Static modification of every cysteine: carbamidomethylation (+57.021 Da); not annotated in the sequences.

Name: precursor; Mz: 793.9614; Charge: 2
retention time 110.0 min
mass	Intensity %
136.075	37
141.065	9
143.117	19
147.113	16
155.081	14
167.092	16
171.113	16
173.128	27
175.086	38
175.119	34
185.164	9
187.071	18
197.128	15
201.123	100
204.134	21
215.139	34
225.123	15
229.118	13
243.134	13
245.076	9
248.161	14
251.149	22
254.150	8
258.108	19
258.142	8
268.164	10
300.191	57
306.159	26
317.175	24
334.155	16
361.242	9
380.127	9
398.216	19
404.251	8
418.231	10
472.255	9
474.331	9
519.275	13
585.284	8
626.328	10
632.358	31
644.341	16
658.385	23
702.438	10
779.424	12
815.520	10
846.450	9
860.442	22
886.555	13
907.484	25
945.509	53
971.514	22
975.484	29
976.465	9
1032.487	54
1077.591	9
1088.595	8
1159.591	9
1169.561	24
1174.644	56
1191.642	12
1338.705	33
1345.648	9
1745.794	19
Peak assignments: y1 at 147.113, y2 at 204.134, y4 at 418.231, y6 at 632.358, y7 at 779.424, y9 at 907.484, y11 at 1077.591, y12 at 1174.644, b2 at 201.123, b3 at 300.191, a2 at 173.128, int LPG at 268.164
What it could be:
1) SLVLPGIGAFTIVDGK 98%
Molecular formula: C74H123N17O21; Calculated monoisotopic mass: 1585.9079 Da; Matched intensity: 29%

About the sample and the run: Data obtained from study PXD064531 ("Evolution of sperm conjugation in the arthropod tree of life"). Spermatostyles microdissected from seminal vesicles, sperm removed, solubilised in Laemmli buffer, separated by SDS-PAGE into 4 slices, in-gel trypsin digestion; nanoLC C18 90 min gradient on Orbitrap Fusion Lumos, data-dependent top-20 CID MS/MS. Sample conditions: organism: Cuerna striata; material: spermatostyles (pooled from several males); extract: SDS-PAGE gel slice, in-gel tryptic digest; fraction: gel slice 2. Digestion: trypsin. The spectra were recorded on Orbitrap Fusion Lumos.